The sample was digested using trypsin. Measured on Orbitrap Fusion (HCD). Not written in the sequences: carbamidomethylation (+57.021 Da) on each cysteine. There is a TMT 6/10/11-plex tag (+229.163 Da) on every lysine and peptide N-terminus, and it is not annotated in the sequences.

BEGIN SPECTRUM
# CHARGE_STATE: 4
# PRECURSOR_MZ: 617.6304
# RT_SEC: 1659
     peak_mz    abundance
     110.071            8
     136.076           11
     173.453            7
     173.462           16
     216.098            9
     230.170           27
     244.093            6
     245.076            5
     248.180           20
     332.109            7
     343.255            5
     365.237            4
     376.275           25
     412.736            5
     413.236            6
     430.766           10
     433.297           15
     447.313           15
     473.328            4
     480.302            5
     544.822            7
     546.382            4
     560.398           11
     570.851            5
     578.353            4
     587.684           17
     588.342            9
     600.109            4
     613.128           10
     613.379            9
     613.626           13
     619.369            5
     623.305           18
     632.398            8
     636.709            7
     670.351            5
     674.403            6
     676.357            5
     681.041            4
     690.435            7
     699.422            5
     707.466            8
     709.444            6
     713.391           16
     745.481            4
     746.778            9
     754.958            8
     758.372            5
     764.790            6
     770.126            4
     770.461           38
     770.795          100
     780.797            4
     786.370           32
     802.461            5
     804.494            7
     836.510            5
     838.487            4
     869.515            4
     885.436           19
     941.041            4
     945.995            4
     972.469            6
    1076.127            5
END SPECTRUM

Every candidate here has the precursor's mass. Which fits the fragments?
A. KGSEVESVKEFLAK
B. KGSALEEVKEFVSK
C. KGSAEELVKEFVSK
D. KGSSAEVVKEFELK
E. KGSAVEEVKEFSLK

A

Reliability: high, 99%
Annotation: 376.275: y(1); 447.313: y(2); 560.398: y(3); 707.466: y(4); 836.510: y(5); 690.435: y(8)++; 754.958: y(9)++; 804.494: y(10)++; 941.041: y(13)++; 430.766: b(4)++; 480.302: b(5)++; 544.822: b(6)++; 588.342: b(7)++; 587.684: b(10)+++; 636.709: b(11)+++; 674.403: b(12)+++; 613.128: precursor-H2O++++; 613.379: precursor-NH3++++; 230.170: whole tag; 613.626: precursor-NH3++++ iso1